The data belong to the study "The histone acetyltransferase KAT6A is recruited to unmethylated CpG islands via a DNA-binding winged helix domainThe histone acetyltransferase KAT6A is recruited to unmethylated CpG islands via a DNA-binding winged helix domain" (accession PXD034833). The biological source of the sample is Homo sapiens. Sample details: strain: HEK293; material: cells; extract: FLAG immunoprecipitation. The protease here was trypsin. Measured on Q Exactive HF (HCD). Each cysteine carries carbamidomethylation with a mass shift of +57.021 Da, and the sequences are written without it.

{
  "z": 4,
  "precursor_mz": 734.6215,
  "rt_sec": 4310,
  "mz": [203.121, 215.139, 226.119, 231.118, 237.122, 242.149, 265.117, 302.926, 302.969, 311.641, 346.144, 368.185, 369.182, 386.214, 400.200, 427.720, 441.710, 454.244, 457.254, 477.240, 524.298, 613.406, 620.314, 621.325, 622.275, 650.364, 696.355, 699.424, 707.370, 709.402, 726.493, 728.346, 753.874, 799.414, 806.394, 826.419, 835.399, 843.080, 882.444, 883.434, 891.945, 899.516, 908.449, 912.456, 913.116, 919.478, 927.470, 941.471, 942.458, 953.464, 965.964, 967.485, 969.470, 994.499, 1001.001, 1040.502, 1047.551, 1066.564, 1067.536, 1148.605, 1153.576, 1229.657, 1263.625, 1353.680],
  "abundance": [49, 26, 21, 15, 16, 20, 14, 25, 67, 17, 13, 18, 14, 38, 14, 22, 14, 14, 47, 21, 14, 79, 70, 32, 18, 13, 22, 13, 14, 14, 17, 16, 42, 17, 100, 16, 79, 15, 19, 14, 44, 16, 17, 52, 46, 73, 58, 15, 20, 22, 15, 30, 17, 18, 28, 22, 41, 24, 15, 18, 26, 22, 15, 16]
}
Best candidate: ISPLCHNLFALYDENTKLWYAPNR
Reliability: confident, 99%
Modified residues: only the fixed ones | Molecular formula: C135H199N35O37S | Theoretical neutral mass: 2934.4487 Da | Observed mass: 2934.457 Da | Stretches of unproven order: P3-L8, E14-N15, P22-R24
Identified fragments: 369.182 -> y3-NH3, 386.214 -> y3, 457.254 -> y4, 524.298 -> y8++, 620.314 -> y5, 622.275 -> internal PLCHN, 696.355 -> y11++, 753.874 -> y12++, 806.394 -> y6, 835.399 -> y13++, 883.434 -> y14-NH3++, 891.945 -> y14++, 912.456 -> y22+++, 919.478 -> y7, 927.470 -> y15++, 941.471 -> y23+++, 1001.001 -> y16++, 1148.605 -> y9, 1153.576 -> b10